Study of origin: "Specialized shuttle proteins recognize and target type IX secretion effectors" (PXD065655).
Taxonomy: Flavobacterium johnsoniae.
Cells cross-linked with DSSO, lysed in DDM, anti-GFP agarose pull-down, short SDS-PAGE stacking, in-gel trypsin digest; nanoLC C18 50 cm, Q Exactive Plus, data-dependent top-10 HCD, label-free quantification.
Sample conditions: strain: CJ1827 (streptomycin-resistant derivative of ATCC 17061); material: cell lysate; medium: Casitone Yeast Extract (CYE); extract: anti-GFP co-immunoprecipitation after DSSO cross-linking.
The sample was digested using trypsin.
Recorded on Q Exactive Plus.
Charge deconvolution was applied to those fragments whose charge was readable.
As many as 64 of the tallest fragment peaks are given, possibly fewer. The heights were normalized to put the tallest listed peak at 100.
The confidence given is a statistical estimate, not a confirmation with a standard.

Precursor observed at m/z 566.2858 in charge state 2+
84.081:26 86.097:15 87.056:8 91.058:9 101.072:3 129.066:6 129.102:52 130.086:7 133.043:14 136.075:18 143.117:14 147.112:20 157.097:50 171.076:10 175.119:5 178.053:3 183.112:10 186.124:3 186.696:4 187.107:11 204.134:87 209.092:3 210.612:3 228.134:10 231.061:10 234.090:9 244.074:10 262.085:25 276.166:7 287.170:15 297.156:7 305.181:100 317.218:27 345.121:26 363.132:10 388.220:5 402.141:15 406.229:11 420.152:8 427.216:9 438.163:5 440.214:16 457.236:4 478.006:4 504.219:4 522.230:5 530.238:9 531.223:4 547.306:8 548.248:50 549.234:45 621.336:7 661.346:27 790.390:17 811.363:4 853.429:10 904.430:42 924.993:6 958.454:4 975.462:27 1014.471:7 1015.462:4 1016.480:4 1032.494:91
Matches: {"VGANENTE[Carbamidomethyl]IK": "25%", "VGANENTEIK[Carbamidomethyl]": "15%"}
Precursor neutral mass: 1130.557 Da
Assigned peaks under the best match: 84.081 [immonium K-NH3], 86.097 [immonium L/I], 87.056 [immonium N], 129.102 [a2], 130.086 [y1-NH3], 147.112 [y1], 157.097 [b2], 228.134 [b3], 547.306 [y4], 661.346 [y5], 790.390 [y6], 904.430 [y7], 958.454 [y8-NH3], 975.462 [y8], 1014.471 [y9-H2O], 1015.462 [y9-NH3], 1032.494 [y9]